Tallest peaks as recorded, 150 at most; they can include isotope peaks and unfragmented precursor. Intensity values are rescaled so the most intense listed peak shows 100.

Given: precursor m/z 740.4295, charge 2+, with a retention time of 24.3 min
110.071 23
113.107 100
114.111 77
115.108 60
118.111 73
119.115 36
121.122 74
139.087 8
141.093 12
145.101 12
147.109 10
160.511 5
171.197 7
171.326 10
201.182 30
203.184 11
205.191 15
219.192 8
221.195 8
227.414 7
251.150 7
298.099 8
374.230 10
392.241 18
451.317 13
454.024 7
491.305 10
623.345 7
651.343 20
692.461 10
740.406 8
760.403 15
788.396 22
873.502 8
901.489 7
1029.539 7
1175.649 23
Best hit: [+304.2054]-SVC[+57.0215]HLQK[+304.2054]
P(correct): 99%
Other candidates: none found
Mods: an iTRAQ 8-plex tag on the N-terminus, carbamidomethylation on C3 and an iTRAQ 8-plex tag on K7 | Elemental formula: C50[13C]14H110N18[15N]2O17S | Theoretical neutral mass: 1478.8489 Da | Precursor mass error: -3.0 ppm | Matched intensity: 73% | Bonds covered: 6 of 6 | Observed mass: 1478.844 Da
Ion assignments: 113.11 reporter, 114.11 reporter, 121.12 reporter, 118.11 reporter, 115.11 reporter, 119.12 reporter, 110.07 H immonium, 788.40 b4, 651.34 b3, 392.24 b1, 760.40 a4, 451.32 y1, 491.31 b2, 692.46 y3, 623.35 a3, 1029.54 b6, 901.49 b5

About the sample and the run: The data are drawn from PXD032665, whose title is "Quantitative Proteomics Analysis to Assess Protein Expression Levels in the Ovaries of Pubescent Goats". The sample comes from Capra hircus. The sample: strain: Anhui white goat; material: ovary; itraq mix: prepubertal and pubertal ovaries. The digesting enzyme was trypsin. These spectra were measured on Q Exactive HF.